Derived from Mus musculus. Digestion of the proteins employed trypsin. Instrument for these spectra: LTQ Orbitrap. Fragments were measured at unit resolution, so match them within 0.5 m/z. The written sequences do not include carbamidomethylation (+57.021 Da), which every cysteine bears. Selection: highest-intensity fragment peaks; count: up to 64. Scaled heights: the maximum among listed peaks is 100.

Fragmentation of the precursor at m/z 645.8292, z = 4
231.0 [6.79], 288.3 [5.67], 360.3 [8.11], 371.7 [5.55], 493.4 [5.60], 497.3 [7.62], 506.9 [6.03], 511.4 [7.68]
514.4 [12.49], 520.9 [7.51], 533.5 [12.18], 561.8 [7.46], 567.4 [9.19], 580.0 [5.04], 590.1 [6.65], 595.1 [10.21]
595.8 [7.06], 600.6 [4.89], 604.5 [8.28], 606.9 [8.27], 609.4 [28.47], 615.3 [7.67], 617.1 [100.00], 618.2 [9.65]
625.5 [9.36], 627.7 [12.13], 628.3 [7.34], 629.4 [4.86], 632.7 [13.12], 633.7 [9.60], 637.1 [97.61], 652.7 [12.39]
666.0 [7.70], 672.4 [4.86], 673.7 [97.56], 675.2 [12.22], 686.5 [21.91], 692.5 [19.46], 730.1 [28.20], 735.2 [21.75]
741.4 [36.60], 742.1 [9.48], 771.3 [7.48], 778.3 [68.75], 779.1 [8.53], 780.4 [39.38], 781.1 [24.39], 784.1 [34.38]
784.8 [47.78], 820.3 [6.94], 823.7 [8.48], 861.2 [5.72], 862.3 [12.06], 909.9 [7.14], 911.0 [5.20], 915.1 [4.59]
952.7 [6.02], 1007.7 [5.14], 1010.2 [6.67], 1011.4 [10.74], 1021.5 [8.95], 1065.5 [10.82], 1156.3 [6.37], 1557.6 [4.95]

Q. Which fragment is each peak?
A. 567.4 y9²⁺ | 617.1 y10²⁺ +V | 673.7 y11²⁺ +I | 730.1 y12²⁺ +L | 780.4 y13²⁺ +T | 520.9 y13³⁺ | 862.3 y14²⁺ +Y | 692.5 y17³⁺ +THL | 741.4 y18³⁺ +F | 784.1 y19³⁺ +E | 231.0 b2 +DD | 360.3 b3 +E | 1021.5 b8 | 511.4 b8²⁺ | 561.8 b9²⁺ +T | 675.2 b11²⁺ +LI | 628.3 y5-NH3 | 606.9 y15-H2O³⁺ | 735.2 y18-H2O³⁺ | 778.3 y19-H2O³⁺ | 590.1 b5-H2O | 609.4 b10-H2O²⁺ | 666.0 b11-H2O²⁺ | 1156.3 b19-H2O²⁺

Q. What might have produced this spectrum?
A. DDEFTHLYTLIVR(+6.02)PDNTYEVK(+6.02) 99%

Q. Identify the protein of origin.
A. Calreticulin (Calr, P14211), residues 165 to 185.

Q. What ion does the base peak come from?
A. Identity of m/z 617.1: y10²⁺ - the last 10 residues (VRPDNTYEVK), charge 2+.

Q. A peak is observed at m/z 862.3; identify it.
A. What appears at m/z 862.3 is y14²⁺, namely the last 14 residues (YTLIVRPDNTYEVK), charge 2+.

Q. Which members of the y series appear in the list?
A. y9, y10, y11, y12, y13, y14, y17, y18 and y19.